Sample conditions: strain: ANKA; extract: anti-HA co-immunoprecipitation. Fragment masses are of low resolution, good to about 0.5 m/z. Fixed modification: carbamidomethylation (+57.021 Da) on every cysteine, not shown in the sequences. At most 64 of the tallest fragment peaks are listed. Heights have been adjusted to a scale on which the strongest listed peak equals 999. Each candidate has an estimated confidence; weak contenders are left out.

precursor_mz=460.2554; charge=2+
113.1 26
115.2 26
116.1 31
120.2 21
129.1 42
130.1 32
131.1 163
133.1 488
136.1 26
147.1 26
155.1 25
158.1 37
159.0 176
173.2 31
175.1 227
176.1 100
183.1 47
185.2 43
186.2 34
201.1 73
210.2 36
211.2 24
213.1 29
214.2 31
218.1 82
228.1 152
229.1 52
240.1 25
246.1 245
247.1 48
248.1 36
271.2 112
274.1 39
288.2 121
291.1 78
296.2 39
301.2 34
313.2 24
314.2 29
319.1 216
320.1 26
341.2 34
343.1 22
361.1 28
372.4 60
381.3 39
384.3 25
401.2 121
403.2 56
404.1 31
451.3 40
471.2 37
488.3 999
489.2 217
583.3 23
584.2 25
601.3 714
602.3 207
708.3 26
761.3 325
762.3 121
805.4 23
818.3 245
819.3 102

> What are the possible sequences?
TGCISIIR
Match probability: 99%

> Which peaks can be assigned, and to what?
131.1 (a2), 158.1 (y1-NH3), 159.0 (b2), 175.1 (y1), 271.2 (y2-NH3), 288.2 (y2), 291.1 (a3), 319.1 (b3), 384.3 (y3-NH3), 401.2 (y3), 471.2 (y4-NH3), 488.3 (y4), 489.2 (y4 isotope), 583.3 (y5-H2O), 601.3 (y5), 602.3 (y5 isotope), 761.3 (y6), 762.3 (y6 isotope), 818.3 (y7), 819.3 (y7 isotope)

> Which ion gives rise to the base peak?
The peak at m/z 488.3 is assigned to y4, which represents the last 4 residues (SIIR), charge 1+.

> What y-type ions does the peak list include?
y1, y2, y3, y4, y5, y6 and y7.

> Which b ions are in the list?
b2 and b3.

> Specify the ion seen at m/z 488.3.
The ion y4 gives the peak at m/z 488.3; it corresponds to the last 4 residues (SIIR), charge 1+.